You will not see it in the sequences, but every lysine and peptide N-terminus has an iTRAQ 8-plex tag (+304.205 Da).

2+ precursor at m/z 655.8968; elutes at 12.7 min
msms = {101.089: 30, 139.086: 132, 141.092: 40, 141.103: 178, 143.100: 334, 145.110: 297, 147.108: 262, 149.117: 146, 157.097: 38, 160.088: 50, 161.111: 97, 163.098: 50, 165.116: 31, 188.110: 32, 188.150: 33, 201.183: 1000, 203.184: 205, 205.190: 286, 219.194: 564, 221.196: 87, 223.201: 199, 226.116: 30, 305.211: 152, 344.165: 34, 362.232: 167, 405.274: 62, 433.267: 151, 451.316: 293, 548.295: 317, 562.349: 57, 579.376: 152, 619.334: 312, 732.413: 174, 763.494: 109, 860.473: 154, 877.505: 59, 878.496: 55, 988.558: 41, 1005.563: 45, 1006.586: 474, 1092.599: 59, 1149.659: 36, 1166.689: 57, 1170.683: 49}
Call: GADAIQK (0.99)
PTMs: only the fixed ones
Elemental formula: C43[13C]14H99N15[15N]2O17
Error: -1.9 ppm
Bonds covered: 6 of 6
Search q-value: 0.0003
From protein: Calcium-transporting ATPase (A0A3Q1EGS4)
Species: Acanthochromis polyacanthus
Neutral mass: 1309.779 Da
Order not shown by the fragments: none
Peak identities: 305.21 intact tag | 362.23 b1 | 405.27 a2 | 433.27 b2 | 451.32 y1 | 548.30 b3 | 562.35 y2-NH3 | 579.38 y2 | 619.33 b4 | 732.41 b5 | 763.49 y4 | 860.47 b6

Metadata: Biological source: Acanthochromis polyacanthus. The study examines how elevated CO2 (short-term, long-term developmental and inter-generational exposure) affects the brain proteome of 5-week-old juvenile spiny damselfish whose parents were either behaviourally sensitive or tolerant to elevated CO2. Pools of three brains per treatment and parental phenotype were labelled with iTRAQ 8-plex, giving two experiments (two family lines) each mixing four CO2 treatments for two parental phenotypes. Recorded for this sample: material: whole brain; time: juvenile, 5 weeks old; extract: protein, tryptic peptides, SCX fractionated; mixed channels: control and elevated CO2 (short-term, long-term, inter-generational) for sensitive and tolerant parental phenotypes. The proteins were cleaved with trypsin. MS used: Q Exactive HF.